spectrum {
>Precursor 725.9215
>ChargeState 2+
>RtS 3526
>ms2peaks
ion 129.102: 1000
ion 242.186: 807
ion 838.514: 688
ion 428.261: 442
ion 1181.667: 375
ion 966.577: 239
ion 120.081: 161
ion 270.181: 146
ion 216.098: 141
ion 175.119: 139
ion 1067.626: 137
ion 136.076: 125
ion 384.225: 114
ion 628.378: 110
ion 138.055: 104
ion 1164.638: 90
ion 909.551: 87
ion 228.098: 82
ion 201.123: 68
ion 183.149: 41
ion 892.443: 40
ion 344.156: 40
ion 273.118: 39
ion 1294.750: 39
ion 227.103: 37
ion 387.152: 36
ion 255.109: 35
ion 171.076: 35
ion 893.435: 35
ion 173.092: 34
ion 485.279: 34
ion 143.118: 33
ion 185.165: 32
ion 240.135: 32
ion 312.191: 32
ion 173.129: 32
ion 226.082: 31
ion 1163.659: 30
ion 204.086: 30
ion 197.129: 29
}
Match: (cam)-VLNTGAPITVPVGR
P(correct): 75%
Measured neutral mass: 1449.828 Da
Peak assignments:
  129.102 a1+
  173.129 int TV-CO
  175.119 y1+
  197.129 int VP
  201.123 int TV
  216.098 int NT
  242.186 a2+
  255.109 int NTG-H2O
  270.181 b2+
  273.118 int NTG
  312.191 int PIT
  344.156 int NTGA
  384.225 b3+
  428.261 y4+
  485.279 b4+
  628.378 y6+
  838.514 y8+
  909.551 y9+
  966.577 y10+
  1067.626 y11+
  1163.659 y12-H2O+
  1164.638 y12-NH3+
  1181.667 y12+
  1294.750 y13+

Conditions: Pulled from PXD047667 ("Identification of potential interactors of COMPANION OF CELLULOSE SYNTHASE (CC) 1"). Sample species: Arabidopsis thaliana. Recorded for this sample: material: seedlings; time: 10 days growth; medium: liquid half-strength Murashige and Skoog with 1% sucrose; extract: microsomal fraction, anti-GFP immunoprecipitation. Protease: trypsin. Spectra were acquired by HCD fragmentation; the instrument was Q Exactive HF.